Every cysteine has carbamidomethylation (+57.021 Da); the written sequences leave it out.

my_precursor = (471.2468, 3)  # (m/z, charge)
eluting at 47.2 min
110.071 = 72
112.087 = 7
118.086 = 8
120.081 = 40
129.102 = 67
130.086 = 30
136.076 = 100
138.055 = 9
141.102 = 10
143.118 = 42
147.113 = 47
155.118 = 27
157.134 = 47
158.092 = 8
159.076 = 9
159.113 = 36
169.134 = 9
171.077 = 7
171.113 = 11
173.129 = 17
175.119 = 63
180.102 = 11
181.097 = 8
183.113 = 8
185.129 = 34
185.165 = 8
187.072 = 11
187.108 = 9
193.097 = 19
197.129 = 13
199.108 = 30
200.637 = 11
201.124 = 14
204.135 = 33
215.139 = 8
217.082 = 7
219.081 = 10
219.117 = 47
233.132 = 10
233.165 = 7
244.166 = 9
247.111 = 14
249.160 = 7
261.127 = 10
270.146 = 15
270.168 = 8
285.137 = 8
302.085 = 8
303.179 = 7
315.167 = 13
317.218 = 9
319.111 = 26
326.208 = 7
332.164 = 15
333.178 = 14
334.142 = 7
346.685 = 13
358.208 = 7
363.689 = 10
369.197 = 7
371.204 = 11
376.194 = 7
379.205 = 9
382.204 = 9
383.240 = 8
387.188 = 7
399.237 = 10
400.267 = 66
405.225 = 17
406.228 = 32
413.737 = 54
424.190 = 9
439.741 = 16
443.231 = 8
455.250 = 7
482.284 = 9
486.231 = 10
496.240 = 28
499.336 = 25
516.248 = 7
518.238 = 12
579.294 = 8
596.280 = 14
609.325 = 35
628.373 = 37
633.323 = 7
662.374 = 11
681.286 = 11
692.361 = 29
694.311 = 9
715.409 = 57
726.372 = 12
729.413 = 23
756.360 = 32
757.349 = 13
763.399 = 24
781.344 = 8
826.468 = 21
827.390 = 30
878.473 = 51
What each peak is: 112.087 immonium R-NH3 | 136.076 immonium Y | 158.092 y1-NH3 | 175.119 y1 | 183.113 b2-CH4SO | 200.637 y3 2+ | 219.117 a2 | 247.111 b2 | 270.146 b3-CH4SO | 334.142 b3 | 358.208 y6 2+ | 383.240 y3-NH3 | 400.267 y3 | 439.741 y7 2+ | 499.336 y4 | 516.248 b5-H2O | 628.373 y5 | 633.323 b6-CH4SO | 715.409 y6 | 878.473 y7
Assignment: M[Oxidation]VSSIYSEVPKR
Confidence in the match: 0.99
Modifications: oxidation on M1
Formula: C61H102N16O20S
Calculated monoisotopic mass: 1410.7177 Da
Matched intensity: 28%
Taxon: Dehalobacter restrictus
Neutral mass: 1410.719 Da
Further peaks fit a co-eluting peptide: RVDM[Oxidation]ISDFEQR/3 at m/z 471.23, with 303.179 y2 | 371.204 b3 | 518.238 b4 | 694.311 y5 | 781.344 y6

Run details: Taxonomy: Dehalobacter restrictus. The protease used was trypsin. MS instrument: Orbitrap Exploris 480 | fragmentation: HCD.